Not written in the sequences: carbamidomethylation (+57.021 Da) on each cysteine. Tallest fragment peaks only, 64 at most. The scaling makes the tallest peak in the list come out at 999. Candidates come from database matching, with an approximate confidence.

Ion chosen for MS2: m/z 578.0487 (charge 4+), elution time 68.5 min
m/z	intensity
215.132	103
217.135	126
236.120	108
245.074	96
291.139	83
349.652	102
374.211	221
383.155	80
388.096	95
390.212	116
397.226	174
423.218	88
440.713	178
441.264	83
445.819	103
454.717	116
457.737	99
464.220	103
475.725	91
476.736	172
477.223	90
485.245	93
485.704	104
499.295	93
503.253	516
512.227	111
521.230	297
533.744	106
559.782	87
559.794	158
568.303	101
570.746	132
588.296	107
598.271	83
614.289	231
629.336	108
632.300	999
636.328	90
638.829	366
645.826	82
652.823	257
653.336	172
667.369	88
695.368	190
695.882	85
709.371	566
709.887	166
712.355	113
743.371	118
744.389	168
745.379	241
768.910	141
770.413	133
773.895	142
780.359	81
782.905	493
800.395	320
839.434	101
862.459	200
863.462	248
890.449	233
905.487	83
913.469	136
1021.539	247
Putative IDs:
- KPSLLGGACHPWLFIEEAAGR (90%)
Theoretical neutral mass: 2308.1787 Da | Intensity explained: 41% | Backbone bonds with an ion: 9 of 20 | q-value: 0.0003
Ion assignments: {"374.21": "y4", "485.25": "y5-H2O", "503.25": "y5", "559.79": "b11²⁺", "614.29": "y6-H2O", "632.30": "y6", "636.33": "y11-NH3²⁺", "652.82": "b12²⁺", "709.37": "b13²⁺", "712.36": "b20³⁺", "745.38": "y7", "773.90": "b14-H2O²⁺", "782.91": "b14²⁺", "839.43": "b15²⁺", "1021.54": "b10"}

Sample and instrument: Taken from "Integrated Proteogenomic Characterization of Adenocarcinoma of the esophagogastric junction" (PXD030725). Sample origin: Homo sapiens. Proteomic and phosphoproteomic profiling of esophagogastric junction adenocarcinoma tumors and paired normal adjacent tissues from patients. The design supports tumor versus normal adjacent tissue comparisons and comparison of proteomic subtypes among tumors. Recorded for this sample: material: esophagogastric junction tissue. Proteolysis: trypsin. Source instrument: autoflex.